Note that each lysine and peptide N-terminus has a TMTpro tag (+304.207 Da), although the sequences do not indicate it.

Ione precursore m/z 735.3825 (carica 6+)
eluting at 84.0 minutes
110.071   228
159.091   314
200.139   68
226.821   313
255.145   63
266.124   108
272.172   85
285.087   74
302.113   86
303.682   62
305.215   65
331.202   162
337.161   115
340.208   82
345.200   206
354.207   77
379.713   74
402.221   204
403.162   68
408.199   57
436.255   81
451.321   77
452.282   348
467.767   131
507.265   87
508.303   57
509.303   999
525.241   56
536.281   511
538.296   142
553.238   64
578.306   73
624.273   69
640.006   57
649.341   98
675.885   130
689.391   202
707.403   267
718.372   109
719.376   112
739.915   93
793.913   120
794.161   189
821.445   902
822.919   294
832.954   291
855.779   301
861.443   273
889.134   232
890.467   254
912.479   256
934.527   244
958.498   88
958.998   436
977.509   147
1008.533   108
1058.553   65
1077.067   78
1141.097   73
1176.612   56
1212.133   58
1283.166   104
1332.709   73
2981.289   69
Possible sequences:
  FGPTNIWDTAAGHAVAAAAGAHVHDWQGKPLDYTPR (99%)
PTMs: only the fixed ones
Chemical formula: C188[13C]14H298N52[15N]4O55
Precursor error: -1.8 ppm
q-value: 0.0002
Measured neutral mass: 4406.251 Da
Fragment annotation:
110.071   228 (immonium H)
159.091   314 (immonium W)
200.139   68 (?)
226.821   313 (?)
255.145   63 (y2-NH3)
266.124   108 (internal-AGH)
272.172   85 (y2)
285.087   74 (?)
302.113   86 (internal-WD)
303.682   62 (?)
305.215   65 (intact tag)
331.202   162 (?)
337.161   115 (internal-AAGH)
340.208   82 (?)
345.200   206 (?)
354.207   77 (?)
379.713   74 (?)
402.221   204 (?)
403.162   68 (internal-WDT)
408.199   57 (?)
436.255   81 (?)
451.321   77 (?)
452.282   348 (b1)
467.767   131 (?)
507.265   87 (?)
508.303   57 (?)
509.303   999 (b2)
525.241   56 (?)
536.281   511 (y4)
538.296   142 (?)
553.238   64 (?)
578.306   73 (?)
624.273   69 (?)
640.006   57 (?)
649.341   98 (?)
675.885   130 (y9²⁺)
689.391   202 (b4-H2O)
707.403   267 (b4)
718.372   109 (y15³⁺)
719.376   112 (?)
739.915   93 (y10²⁺)
793.913   120 (?)
794.161   189 (?)
821.445   902 (b5)
822.919   294 (?)
832.954   291 (y11²⁺)
855.779   301 (y21³⁺)
861.443   273 (y7)
889.134   232 (?)
890.467   254 (y12²⁺)
912.479   256 (y23³⁺)
934.527   244 (b6)
958.498   88 (?)
958.998   436 (y13²⁺)
977.509   147 (?)
1008.533   108 (y14²⁺)
1058.553   65 (?)
1077.067   78 (y15²⁺)
1141.097   73 (y17²⁺)
1176.612   56 (y18²⁺)
1212.133   58 (y19²⁺)
1283.166   104 (y21²⁺)
1332.709   73 (y22²⁺)
2981.289   69 (?)

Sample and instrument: Digestion of the proteins employed trypsin. The peptides were measured on Orbitrap Fusion Lumos.